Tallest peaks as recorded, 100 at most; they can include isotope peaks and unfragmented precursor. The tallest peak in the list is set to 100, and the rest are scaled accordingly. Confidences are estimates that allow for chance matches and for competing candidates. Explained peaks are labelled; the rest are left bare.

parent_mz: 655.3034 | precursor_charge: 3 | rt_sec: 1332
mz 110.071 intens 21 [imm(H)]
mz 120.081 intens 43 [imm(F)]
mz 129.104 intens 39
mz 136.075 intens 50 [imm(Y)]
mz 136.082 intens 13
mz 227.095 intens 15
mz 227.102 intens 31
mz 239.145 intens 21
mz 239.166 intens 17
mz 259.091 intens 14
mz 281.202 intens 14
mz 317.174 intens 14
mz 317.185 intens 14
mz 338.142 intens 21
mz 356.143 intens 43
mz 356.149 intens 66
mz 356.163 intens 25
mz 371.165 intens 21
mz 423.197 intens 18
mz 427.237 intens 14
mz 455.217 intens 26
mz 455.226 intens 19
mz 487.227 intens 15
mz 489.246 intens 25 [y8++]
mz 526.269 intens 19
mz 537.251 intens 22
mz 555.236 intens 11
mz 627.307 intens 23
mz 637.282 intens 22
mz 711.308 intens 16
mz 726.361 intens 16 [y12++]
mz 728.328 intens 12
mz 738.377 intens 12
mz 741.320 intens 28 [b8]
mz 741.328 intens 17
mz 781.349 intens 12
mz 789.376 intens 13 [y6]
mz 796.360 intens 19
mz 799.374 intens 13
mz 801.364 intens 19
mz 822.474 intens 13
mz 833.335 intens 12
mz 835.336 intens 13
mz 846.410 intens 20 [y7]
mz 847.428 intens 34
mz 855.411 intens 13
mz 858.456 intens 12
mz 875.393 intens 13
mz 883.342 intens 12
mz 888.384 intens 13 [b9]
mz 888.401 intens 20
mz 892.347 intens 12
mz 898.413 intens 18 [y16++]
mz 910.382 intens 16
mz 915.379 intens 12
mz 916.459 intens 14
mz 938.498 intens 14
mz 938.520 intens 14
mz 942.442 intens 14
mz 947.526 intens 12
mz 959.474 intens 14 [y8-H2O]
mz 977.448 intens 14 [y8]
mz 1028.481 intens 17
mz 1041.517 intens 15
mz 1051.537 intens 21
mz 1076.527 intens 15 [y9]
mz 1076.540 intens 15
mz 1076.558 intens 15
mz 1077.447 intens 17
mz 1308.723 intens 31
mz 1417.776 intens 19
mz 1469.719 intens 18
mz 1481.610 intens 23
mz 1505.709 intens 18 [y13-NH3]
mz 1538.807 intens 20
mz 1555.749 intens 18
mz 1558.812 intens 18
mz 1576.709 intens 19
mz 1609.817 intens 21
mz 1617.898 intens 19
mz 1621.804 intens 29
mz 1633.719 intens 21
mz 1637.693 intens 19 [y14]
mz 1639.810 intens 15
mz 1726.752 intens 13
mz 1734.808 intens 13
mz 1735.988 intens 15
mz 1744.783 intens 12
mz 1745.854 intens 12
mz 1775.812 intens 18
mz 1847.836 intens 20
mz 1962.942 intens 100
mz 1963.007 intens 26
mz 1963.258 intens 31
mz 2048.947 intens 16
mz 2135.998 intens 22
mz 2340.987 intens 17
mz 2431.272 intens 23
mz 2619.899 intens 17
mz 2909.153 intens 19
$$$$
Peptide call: APSADAPMFVMGVNHEKY
ID confidence: good, 90%
Could also be: none
Mods: none
Molecular formula: C87H130N22O26S2
Source protein: Glyceraldehyde-3-phosphate dehydrogenase (GAPDH, P04406)
Measured neutral mass: 1962.888 Da

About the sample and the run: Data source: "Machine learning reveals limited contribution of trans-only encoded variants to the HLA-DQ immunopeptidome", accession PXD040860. Organism of origin: Homo sapiens. Conditions of this sample: run type: fraction series; strain: IHW09075; material: HLA-homozygous B lymphoblastoid cells; medium: RPMI with 15% fetal bovine serum and sodium pyruvate; extract: HLA-DQ-bound peptides (SPVL3 antibody affinity eluate); fraction: RP-HPLC fraction 22. Was there a digestion step? No, the peptides were measured without protease treatment. The instrument used was TripleTOF 5600.